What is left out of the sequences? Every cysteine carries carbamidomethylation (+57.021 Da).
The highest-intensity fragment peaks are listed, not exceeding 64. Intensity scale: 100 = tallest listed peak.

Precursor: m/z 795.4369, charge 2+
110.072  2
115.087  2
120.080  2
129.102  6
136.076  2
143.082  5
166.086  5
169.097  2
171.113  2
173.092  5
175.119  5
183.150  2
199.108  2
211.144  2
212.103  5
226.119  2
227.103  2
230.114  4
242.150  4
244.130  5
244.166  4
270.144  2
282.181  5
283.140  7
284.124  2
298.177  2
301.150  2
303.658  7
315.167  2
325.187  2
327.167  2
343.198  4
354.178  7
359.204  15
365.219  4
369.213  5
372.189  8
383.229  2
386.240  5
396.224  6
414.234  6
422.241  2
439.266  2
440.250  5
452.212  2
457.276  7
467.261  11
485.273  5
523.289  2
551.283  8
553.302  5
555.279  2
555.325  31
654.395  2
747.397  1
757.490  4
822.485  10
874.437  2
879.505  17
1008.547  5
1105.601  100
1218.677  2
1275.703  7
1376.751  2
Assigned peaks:
175.119	y1 +R
359.204	y3 +PS
555.325	y5 +PV
654.395	y6 +V
822.485	y8 +PA
879.505	y9 +G
1008.547	y10 +E
1105.601	y11 +P
553.302	y11^2
1218.677	y12 +L
1275.703	y13 +G
1376.751	y14 +T
143.082	b2 +AA
315.167	b4 +AT
372.189	b5 +G
485.273	b6 +L
354.178	b5-18
467.261	b6-18
115.087	a2
457.276	a6
169.097	internal-PA
171.113	internal-GL
173.092	internal-AT
183.150	internal-LP-28
199.108	internal-PE-28
211.144	internal-LP
212.103	internal-ATG-18
226.119	internal-GPA
227.103	internal-PE
230.114	internal-ATG
244.130	internal-AAT
284.124	internal-PEG
301.150	internal-AATG
325.187	internal-GPAV
343.198	internal-ATGL
365.219	internal-PAVP
369.213	internal-TGLP
452.212	internal-PEGPA
551.283	internal-PEGPAV
Assignment: AAATGLPEGPAVPVPSR
Match probability: 0.99
Modifications: none; Error: +1.2 ppm; Bond coverage: 12 of 16; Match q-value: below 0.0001; Precursor neutral mass: 1588.859 Da; Order taken from the database: P10-A11, P13-V14, P15-S16

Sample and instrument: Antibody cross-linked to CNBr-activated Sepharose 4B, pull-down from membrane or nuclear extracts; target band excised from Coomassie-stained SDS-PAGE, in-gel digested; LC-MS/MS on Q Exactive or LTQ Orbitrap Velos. Protease: trypsin. Fragmentation: HCD.